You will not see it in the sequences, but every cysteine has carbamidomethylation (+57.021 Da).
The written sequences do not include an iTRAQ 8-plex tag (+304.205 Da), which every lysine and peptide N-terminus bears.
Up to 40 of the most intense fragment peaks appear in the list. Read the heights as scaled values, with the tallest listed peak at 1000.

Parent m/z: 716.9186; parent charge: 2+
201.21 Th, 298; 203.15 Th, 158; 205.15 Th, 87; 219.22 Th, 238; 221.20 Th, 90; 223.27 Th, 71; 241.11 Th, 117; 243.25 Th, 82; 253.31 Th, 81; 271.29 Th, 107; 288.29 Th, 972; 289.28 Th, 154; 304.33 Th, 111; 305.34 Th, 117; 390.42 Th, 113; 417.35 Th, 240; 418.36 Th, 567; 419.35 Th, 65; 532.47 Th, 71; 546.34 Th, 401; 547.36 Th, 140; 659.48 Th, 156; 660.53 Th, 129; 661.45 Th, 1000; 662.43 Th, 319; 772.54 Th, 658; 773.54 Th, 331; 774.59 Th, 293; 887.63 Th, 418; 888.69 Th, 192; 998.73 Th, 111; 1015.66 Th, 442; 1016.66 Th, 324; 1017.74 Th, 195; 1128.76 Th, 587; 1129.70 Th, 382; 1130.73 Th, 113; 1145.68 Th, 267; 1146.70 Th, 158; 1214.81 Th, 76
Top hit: LQDLIEEIR [medium]; alternatively LQLLEDLER [very low]
Fragment matches under the best match: 661.45 [b3], 288.29 [y2], 772.54 [y6], 418.36 [b1], 1015.66 [y8], 887.63 [y7 or b5], 546.34 [y4], 773.54 [y6 M+1], 662.43 [b3 M+1], 774.59 [b4], 1145.68 [b7], 417.35 [y3], 1146.70 [b7 M+1], 659.48 [y5], 547.36 [y4 M+1], 390.42 [a1], 998.73 [b6-H2O], 271.29 [y2-NH3], 419.35 [b1 M+1]

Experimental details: The biological source of the sample is Rattus rattus. The sample: material: INS-1E insulinoma cells; strain: INS-1E. Protease used: trypsin. How were the spectra acquired? On LTQ Orbitrap Velos, using CID. The fragment scans are low resolution (about ±0.5 m/z).